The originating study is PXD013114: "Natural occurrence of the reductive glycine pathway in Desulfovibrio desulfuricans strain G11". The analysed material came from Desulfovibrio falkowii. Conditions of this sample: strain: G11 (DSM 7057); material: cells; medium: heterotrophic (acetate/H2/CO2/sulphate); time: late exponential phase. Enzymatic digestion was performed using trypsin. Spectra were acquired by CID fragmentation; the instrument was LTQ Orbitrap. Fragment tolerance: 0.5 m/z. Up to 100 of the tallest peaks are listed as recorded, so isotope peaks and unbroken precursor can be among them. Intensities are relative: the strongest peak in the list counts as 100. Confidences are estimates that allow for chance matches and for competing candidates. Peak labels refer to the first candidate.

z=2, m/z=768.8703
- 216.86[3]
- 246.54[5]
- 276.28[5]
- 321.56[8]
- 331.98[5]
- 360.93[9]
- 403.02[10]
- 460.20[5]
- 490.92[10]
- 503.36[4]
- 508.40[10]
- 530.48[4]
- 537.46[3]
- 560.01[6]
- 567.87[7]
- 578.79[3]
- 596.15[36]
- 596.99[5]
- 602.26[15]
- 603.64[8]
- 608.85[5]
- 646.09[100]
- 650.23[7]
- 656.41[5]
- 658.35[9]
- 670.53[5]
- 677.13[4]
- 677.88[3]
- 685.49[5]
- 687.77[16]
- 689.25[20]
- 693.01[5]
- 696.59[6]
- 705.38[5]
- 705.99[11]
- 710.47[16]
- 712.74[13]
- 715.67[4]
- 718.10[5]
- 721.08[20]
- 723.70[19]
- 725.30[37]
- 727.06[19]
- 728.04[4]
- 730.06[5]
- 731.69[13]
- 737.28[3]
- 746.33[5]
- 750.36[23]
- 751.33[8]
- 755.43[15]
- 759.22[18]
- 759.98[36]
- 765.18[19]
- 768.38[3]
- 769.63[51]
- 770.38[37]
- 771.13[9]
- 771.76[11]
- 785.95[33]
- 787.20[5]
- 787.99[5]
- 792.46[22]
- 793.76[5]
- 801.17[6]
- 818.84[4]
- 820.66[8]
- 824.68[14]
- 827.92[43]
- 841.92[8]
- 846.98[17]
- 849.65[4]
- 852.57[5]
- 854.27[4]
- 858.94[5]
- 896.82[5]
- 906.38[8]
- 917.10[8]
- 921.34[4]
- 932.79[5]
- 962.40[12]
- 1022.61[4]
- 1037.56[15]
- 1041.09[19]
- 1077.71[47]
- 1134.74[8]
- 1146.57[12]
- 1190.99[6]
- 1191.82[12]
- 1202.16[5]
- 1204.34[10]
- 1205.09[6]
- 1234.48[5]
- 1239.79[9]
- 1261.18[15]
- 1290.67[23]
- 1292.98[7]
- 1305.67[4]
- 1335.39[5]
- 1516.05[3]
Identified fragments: y(5) (503.36), y(7) +DC[Propionamide] (792.46), y(8) +G (849.65), y(9)^2+ +M (490.92), y(10) +P (1077.71), y(11) +G (1134.74), y(11)^2+ (567.87), y(12) +G (1191.82), y(12)^2+ (596.15), y(13) +V (1290.67), y(13)^2+ (646.09), b(5) (460.20), b(13) (1305.67), y(9)-H2O (962.40), b(7)-H2O (670.53), prec-H2O^2+ (759.98)
Interpretation: FVVGGPMGDC[Propionamide]GLTGR, near certain
Modified residues: propionamide on C10 | Formula: C65H105N19O20S2 | Calculated monoisotopic mass: 1535.7225 Da | Error: +2.3 ppm | Share of listed intensity explained: 28% | Cleavages seen: 9 of 14 | From protein: S-adenosylmethionine synthase (metK, A0ABQ0ECH9) | Protein's organism: Desulfovibrio falkowii | Order not fixed by the main ion series: F1-V2, D9-C10, G11-T13, G14-R15